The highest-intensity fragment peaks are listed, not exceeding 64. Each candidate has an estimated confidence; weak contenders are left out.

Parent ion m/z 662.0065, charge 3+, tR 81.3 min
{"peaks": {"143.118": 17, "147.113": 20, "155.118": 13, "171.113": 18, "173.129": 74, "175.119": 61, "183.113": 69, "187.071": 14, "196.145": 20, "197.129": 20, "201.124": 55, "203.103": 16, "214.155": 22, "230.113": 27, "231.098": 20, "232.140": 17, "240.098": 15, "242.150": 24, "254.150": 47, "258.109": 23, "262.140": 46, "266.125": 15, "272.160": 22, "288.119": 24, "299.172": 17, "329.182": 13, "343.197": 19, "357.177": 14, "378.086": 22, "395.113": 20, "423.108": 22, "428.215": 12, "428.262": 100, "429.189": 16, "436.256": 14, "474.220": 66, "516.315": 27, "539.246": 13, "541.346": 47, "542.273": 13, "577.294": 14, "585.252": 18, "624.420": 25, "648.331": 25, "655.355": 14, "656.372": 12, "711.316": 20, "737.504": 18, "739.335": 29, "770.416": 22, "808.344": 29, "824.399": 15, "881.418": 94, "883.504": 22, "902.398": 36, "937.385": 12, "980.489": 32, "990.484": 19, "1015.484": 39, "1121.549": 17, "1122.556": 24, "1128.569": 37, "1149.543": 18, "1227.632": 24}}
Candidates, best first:
1. VTEGLQEVILYHQPDDK [very strong]
Modifications: none; Chemical formula: C88H138N22O30; Bonds covered: 9 of 16; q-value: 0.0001; Protein's organism: Dicentrarchus labrax
Fragment matches: 147.113 [y1], 262.140 [y2], 474.220 [y4], 739.335 [y6], 902.398 [y7], 1015.484 [y8], 1128.569 [y9], 1227.632 [y10], 201.124 [b2], 585.252 [y5-NH3], 183.113 [b2-H2O], 173.129 [a2], 288.119 [TEG internal], 299.172 [GLQ internal], 357.177 [QEV internal], 428.215 [EGLQ internal], 429.189 [YHQ internal], 542.273 [LYHQ internal]
Probable second peptide in the scan: LSAAVGLC[Carbamidomethyl]DAAFK, charge 2, m/z 661.84; its peaks: 272.160 [b3], 343.197 [b4], 436.256 [y4], 711.316 [y6], 824.399 [y7], 881.418 [y8], 980.489 [y9], 1122.556 [y11]

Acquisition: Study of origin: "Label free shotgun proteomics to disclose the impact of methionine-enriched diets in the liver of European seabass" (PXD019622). The sample is from Dicentrarchus labrax. Experimental condition: material: liver; time: 85 days of feeding. Digestion: trypsin. Spectra from Q Exactive.